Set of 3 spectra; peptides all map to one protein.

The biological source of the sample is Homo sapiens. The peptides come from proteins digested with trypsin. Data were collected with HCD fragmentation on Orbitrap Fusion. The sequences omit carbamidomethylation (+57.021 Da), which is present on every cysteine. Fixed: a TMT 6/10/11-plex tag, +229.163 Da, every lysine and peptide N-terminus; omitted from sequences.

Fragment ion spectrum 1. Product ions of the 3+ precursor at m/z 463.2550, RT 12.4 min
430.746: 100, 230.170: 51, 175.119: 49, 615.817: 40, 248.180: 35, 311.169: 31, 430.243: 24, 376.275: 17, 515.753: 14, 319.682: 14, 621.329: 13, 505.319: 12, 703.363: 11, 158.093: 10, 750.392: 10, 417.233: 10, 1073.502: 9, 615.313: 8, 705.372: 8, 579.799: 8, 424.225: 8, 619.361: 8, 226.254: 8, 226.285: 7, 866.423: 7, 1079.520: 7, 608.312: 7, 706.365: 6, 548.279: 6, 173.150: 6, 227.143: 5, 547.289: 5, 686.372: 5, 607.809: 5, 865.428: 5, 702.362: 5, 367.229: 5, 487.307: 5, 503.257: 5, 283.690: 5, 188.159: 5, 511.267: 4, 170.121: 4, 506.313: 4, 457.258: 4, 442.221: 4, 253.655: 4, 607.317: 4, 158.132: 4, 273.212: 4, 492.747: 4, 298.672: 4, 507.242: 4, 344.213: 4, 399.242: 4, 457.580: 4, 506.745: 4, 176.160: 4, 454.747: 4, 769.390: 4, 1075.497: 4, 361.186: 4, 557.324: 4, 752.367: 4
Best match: HRDMNEK
Confidence in the match: 0.99
Identified fragments: 230.17 (whole tag); 253.66 (b2-17^2+); 311.17 (b3-17^2+); 319.68 (b3^2+); 367.23 (b1); 376.28 (y1); 442.22 (b5^2+); 457.26 (parent-18^3+); 457.58 (parent-17^3+); 487.31 (y2-18); 505.32 (y2); 506.75 (b6^2+); 507.24 (b6^2+ isotope); 511.27 (y6^2+); 619.36 (y3); 621.33 (b3-17); 750.39 (y4); 752.37 (b4-17); 769.39 (b4); 865.43 (y5); 866.42 (b5-17)

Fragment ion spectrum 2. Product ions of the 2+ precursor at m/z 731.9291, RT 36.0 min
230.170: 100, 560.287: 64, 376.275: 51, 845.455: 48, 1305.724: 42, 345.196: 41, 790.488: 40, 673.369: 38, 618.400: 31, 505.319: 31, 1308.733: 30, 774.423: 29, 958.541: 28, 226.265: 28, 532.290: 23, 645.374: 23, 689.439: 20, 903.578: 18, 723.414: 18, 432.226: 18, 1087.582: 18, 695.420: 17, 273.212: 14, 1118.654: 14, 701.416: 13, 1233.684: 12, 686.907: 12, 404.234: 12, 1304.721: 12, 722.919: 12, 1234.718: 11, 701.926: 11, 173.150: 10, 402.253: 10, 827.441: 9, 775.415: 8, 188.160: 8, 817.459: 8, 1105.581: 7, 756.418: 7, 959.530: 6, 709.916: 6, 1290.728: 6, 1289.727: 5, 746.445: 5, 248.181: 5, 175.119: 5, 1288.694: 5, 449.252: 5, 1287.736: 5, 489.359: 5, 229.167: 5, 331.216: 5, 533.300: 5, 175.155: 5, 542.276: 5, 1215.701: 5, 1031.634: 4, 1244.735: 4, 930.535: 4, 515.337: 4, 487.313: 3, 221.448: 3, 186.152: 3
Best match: DSQITAIEK
Confidence in the match: 0.99
Identified fragments: 230.17 (whole tag); 345.20 (b1); 376.28 (y1); 404.23 (a2); 432.23 (b2); 487.31 (y2-18); 505.32 (y2); 532.29 (a3); 542.28 (b3-18); 560.29 (b3); 618.40 (y3); 645.37 (a4); 673.37 (b4); 689.44 (y4); 722.92 (parent-18^2+); 723.41 (parent-17^2+); 756.42 (b5-18); 774.42 (b5); 790.49 (y5); 817.46 (a6); 827.44 (b6-18); 845.46 (b6); 903.58 (y6); 958.54 (b7); 1031.63 (y7); 1087.58 (b8); 1118.65 (y8)

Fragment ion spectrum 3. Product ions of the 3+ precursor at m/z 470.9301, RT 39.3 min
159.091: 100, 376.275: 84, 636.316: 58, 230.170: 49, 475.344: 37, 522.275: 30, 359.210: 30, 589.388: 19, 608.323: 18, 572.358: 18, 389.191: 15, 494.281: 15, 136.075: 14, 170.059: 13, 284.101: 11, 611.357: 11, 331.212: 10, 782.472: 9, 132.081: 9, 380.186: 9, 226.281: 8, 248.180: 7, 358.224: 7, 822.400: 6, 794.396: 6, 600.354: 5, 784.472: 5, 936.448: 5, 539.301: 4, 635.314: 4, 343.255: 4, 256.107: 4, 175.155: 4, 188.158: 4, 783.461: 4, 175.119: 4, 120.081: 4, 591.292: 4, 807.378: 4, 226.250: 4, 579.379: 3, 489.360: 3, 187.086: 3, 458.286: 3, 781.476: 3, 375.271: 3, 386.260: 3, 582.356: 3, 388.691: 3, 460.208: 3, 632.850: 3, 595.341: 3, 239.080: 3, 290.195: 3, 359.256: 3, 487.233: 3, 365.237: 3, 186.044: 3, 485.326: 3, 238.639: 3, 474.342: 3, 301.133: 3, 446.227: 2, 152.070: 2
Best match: EYNWNVK
Confidence in the match: 0.98
Identified fragments: 136.08 (imm. Y); 159.09 (imm. W); 230.17 (whole tag); 331.21 (a1); 359.21 (b1); 359.26 (y1-17); 376.28 (y1); 475.34 (y2); 494.28 (a2); 522.28 (b2); 572.36 (y3-17); 589.39 (y3); 608.32 (a3); 636.32 (b3); 822.40 (b4); 936.45 (b5)

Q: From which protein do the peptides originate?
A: RNA polymerase II-associated factor 1 homolog (PAF1, Q8N7H5).

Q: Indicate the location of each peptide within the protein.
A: DSQITAIEK (173-181), EYNWNVK (294-300), HRDMNEK (353-359).

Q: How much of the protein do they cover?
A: They account for 23 of the protein's 531 residues (4%).